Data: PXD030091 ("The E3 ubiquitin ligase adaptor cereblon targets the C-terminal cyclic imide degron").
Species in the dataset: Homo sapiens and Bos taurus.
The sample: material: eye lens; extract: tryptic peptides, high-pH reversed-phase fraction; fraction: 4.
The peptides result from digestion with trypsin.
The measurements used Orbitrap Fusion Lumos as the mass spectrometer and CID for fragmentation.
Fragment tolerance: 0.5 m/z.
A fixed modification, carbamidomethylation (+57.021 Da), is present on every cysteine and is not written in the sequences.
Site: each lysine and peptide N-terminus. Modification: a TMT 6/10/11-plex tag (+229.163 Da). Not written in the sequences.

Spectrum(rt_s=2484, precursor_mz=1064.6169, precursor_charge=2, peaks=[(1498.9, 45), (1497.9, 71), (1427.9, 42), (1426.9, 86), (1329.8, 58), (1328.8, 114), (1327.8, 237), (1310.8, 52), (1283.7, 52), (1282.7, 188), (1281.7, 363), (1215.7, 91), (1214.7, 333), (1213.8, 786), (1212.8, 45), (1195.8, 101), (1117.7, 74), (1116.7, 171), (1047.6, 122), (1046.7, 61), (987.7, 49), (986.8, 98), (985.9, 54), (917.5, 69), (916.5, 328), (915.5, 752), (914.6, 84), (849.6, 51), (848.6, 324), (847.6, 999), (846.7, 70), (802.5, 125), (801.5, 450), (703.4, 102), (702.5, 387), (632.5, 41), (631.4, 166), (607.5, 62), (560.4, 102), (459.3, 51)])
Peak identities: y4 at 847.6 | y7 +GPD at 1116.7 | y8 +P at 1213.8 | y8++ at 607.5 | y9 +N at 1327.8 | y10 +V at 1426.9 | y11 +A at 1497.9 | y15++ at 914.6 | b3 +ASA at 459.3 | b4 +T at 560.4 | b5 +A at 631.4 | b6 +A at 702.5 | b7 +V at 801.5 | b8 +N at 915.5 | b12 at 1281.7 | y8-H2O at 1195.8 | b5 M+1 at 632.5 | b6 M+1 at 703.4 | b7 M+1 at 802.5 | y4 M+1 at 848.6 | b8 M+1 at 916.5 | y7 M+1 at 1117.7 | y8 M+1 at 1214.7 | b12 M+1 at 1282.7 | y9 M+1 at 1328.8 | y10 M+1 at 1427.9 | y11 M+1 at 1498.9
Proposed peptide: ASATAAVNPGPDGKGK (almost certain)
PTMs: only the fixed ones | Error: -3.0 ppm | Matched intensity: 88% | Bonds covered: 9 of 15 | From protein: Beta-crystallin B1 (CRYBB1, P07318) | Protein positions: 8-23 | Taxon: Bos taurus | Precursor neutral mass: 2127.219 Da | Order taken from the database: S2-A3, G10-D12, G13-K16